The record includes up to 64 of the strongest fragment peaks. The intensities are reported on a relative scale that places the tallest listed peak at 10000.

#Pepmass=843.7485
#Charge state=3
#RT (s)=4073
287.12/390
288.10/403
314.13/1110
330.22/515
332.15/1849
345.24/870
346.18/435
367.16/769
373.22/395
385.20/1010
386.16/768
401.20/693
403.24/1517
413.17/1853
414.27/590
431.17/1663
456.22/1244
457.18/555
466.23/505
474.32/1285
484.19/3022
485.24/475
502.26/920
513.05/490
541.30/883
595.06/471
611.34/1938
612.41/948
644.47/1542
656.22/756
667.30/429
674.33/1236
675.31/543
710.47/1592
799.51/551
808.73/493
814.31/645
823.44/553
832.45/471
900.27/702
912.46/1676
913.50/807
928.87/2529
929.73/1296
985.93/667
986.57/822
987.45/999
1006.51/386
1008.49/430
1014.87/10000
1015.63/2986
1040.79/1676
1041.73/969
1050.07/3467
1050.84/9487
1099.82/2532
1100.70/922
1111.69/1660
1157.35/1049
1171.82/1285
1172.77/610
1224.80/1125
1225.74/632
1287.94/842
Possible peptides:
* TN(+0.98)DVAGDGTTTATVLAQAMVHEGLR | high
Modifications: deamidation on N2
Chemical formula: C104H173N31O40S
Theoretical neutral mass: 2528.2177 Da
Precursor mass error: +2.4 ppm
Intensity explained: 62%
Cleavages seen: 15 of 24
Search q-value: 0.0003
Neutral mass: 2528.224 Da
Fragment matches:
| m/z | ion |
|---|---|
| 314.13 | b3-H2O |
| 332.15 | b3 |
| 345.24 | y3 |
| 403.24 | a4 |
| 413.17 | b4-H2O |
| 431.17 | b4 |
| 456.22 | y4-H2O |
| 474.32 | y4 |
| 484.19 | b5-H2O |
| 502.26 | b5 |
| 541.30 | b6-H2O |
| 611.34 | y5 |
| 612.41 | y5 isotope |
| 644.47 | b14-H2O^2+ |
| 656.22 | b7-H2O |
| 674.33 | b7 |
| 675.31 | b7 isotope |
| 710.47 | y6 |
| 814.31 | b9-H2O |
| 823.44 | y7-H2O |
| 832.45 | b9 |
| 900.27 | y17^2+ |
| 912.46 | y8 |
| 913.50 | y8 isotope |
| 928.87 | y18^2+ |
| 985.93 | y19^2+ |
| 1014.87 | y20^2+ |
| 1050.07 | y21^2+ |
| 1099.82 | y22^2+ |
| 1111.69 | y10 |
| 1157.35 | y23^2+ |
| 1224.80 | y11 |
| 1225.74 | y11 isotope |

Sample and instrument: Species: Cutibacterium granulosum DSM 20700. Proteolysis was carried out with trypsin. Recorded with CID fragmentation (instrument: Orbitrap Fusion Lumos). Fragments were measured at unit resolution, so match them within 0.5 m/z.